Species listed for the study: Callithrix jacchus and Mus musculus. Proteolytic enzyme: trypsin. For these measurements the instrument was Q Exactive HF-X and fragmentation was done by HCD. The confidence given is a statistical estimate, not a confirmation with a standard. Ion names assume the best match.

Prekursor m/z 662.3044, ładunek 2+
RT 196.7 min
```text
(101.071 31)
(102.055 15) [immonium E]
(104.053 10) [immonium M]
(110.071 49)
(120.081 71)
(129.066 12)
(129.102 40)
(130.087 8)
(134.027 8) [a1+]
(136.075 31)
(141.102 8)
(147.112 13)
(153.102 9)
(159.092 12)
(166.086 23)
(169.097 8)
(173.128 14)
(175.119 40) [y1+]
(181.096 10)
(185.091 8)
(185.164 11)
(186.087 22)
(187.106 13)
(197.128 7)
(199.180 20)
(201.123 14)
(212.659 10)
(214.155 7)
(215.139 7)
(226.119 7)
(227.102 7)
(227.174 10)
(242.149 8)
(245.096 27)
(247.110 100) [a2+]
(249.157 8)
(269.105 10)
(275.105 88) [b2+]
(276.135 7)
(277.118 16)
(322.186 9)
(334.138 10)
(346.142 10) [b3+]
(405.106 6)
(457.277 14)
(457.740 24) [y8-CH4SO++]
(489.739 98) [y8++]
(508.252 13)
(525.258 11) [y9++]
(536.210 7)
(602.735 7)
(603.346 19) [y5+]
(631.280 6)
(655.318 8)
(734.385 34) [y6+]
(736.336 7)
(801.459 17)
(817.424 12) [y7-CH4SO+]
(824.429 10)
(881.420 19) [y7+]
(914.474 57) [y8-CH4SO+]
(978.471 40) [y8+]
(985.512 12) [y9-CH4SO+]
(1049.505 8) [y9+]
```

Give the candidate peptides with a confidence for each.
C(+58.01)LAPM(+15.99)MSEVIR
Est. probability: 0.90

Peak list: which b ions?
b2 and b3.

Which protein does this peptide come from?
Trifunctional enzyme subunit alpha, mitochondrial (HADHA, F7HUX7, Callithrix jacchus), residues 550 to 560.

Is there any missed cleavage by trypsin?
None.

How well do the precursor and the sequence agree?
Using the theoretical m/z of 662.3089, one obtains an error of -6.8 ppm.